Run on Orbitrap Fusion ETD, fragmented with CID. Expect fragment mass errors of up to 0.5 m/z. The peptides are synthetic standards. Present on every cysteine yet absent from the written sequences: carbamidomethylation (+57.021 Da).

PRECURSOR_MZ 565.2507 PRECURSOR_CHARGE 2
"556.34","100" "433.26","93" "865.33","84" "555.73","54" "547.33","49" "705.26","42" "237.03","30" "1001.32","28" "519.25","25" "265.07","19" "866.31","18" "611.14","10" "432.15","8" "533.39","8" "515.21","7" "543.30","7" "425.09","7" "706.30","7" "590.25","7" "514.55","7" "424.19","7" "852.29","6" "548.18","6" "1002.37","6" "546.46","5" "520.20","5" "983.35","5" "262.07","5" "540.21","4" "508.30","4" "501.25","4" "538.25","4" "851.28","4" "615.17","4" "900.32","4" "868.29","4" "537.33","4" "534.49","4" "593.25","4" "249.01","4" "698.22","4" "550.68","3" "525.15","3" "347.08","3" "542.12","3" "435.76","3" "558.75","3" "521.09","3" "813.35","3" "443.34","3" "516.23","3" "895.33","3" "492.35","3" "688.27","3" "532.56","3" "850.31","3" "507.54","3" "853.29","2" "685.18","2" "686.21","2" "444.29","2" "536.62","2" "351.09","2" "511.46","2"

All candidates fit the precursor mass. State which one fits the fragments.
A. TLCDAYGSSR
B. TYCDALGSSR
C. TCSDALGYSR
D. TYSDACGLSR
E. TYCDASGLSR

E, peptide TYCDASGLSR.

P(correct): 0.99
Peaks accounted for:
y2 262.07
y4 432.15
y5 519.25
y6 590.25
y7 705.26
y8 865.33
y8++ 433.26
b2 265.07
b3 425.09
b4 540.21
b5 611.14
b6 698.22
b8 868.29
y5-H2O 501.25
y7-NH3 688.27
b8-H2O 850.31
a2 237.03
precursor-H2O++ 556.34
y5 M+1 520.20
y7 M+1 706.30
y8 M+1 866.31